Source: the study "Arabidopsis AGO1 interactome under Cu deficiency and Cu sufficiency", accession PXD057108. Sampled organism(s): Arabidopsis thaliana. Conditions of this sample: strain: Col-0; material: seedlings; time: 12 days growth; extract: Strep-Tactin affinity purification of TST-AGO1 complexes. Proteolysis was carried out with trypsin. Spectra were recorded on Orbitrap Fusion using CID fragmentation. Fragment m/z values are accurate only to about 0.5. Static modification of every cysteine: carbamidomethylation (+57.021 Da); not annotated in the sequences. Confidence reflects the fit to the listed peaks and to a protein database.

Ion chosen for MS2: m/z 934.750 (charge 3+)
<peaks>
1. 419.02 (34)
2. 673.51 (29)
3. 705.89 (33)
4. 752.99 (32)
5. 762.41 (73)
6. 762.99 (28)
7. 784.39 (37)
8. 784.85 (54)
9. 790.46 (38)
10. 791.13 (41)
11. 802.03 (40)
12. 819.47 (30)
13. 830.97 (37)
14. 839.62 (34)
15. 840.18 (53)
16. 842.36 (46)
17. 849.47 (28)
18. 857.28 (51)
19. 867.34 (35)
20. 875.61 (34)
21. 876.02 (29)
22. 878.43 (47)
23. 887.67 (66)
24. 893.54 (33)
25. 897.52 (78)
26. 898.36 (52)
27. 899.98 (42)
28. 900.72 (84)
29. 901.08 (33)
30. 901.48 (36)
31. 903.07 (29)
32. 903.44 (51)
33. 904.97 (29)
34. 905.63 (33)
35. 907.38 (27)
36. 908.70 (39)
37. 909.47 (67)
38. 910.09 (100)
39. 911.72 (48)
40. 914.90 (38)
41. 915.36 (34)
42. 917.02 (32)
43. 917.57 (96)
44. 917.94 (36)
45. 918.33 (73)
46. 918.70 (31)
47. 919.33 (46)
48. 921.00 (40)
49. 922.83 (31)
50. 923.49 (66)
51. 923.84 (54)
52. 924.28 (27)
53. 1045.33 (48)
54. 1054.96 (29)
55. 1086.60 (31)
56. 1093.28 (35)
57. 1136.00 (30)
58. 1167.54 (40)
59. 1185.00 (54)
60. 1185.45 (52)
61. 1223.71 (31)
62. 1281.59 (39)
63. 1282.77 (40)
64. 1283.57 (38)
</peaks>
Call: CGTFKDETGAGGGGGGIGGPAMFDADIMR (prob. 0.60)
Marked peaks: 840.18 y18++, 790.46 b18++, 867.34 y7 or b20++, 1223.71 y11, 903.07 b21++, 849.47 y7-H2O